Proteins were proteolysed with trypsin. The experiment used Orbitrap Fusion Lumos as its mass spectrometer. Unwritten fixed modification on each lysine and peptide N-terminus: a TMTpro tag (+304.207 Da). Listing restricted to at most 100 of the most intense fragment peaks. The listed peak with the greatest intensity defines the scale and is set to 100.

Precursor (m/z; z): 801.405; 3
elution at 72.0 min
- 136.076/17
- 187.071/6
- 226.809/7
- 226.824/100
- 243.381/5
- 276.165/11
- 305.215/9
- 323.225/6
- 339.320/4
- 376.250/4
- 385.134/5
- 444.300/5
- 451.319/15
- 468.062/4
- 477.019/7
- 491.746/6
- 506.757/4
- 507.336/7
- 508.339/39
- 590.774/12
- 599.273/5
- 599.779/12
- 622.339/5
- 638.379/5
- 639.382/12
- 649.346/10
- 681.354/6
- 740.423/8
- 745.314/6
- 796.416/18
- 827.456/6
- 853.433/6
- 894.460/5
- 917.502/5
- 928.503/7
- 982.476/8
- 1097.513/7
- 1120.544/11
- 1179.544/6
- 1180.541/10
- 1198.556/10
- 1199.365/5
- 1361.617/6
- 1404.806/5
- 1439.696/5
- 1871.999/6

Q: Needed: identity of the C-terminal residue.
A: Lysine (K).

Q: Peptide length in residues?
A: Its length is 17 residues.

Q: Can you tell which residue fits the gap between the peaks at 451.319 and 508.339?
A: The residue mass of glycine (G) is 57.021, which matches the gap of 57.020.

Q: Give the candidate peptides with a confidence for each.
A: ASEGFGEDTYLTSTMGK
Certainty: 99%

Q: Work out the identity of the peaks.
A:
451.319,y(1)
508.339,y(2)
639.382,y(3)
740.423,y(4)
827.456,y(5)
928.503,y(6)
376.250,b(1)
649.346,b(4)
796.416,b(5)
853.433,b(6)
982.476,b(7)
1097.513,b(8)
1198.556,b(9)
1361.617,b(10)
1180.541,b(9)-H2O
136.076,Y immonium
305.215,intact tag

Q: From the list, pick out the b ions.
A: b1, b4, b5, b6, b7, b8, b9 and b10.

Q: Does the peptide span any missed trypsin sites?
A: Missed sites: 0.

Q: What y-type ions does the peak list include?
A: y1, y2, y3, y4, y5 and y6.